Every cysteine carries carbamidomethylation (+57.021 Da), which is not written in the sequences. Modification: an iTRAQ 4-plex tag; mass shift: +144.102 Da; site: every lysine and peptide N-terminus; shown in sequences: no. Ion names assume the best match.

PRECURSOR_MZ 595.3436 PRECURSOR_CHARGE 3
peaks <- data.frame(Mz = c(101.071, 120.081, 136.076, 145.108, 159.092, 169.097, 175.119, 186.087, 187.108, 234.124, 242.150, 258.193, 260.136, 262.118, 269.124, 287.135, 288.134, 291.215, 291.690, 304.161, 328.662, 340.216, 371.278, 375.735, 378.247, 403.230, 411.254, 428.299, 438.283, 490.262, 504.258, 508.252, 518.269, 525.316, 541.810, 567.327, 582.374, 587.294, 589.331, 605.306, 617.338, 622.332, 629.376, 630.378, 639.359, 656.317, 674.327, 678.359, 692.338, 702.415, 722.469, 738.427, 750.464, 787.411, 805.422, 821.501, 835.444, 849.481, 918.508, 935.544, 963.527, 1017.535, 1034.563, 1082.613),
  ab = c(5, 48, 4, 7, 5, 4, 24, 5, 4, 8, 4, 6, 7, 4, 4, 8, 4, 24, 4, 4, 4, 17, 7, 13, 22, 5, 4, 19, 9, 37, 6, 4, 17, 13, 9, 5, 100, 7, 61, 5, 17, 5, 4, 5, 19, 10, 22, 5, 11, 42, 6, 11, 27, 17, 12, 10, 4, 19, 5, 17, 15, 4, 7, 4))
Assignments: 120.081 -> F immonium, 145.108 -> intact tag, 169.097 -> internal-PA, 175.119 -> y1, 186.087 -> internal-AN, 187.108 -> internal-VS, 234.124 -> internal-NF-CO, 258.193 -> b1, 262.118 -> internal-NF, 287.135 -> y2-NH3, 304.161 -> y2, 371.278 -> b2, 403.230 -> y3, 428.299 -> b3, 490.262 -> y4, 508.252 -> internal-PGPAAN, 582.374 -> b5, 589.331 -> y5, 702.415 -> y6, 722.469 -> a7, 750.464 -> b7, 821.501 -> b8, 849.481 -> y7, 935.544 -> b9, 963.527 -> y8, 1017.535 -> y9-NH3, 1034.563 -> y9, 1082.613 -> b10
Interpretation: LLGPGPAANFLVSVER
Confidence: high
Molecular formula: C79[13C]3H134N21[15N]O22 | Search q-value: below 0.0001 | Protein: Alpha-N-acetylglucosaminidase (Naglu, O88325) | Location: 37-52 | Organism: Mus musculus | Order taken from the database: P4-G5, P6-A7

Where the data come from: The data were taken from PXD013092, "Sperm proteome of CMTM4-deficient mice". Source organism: Mus musculus. The digesting enzyme was trypsin. Instrument for these spectra: Q Exactive.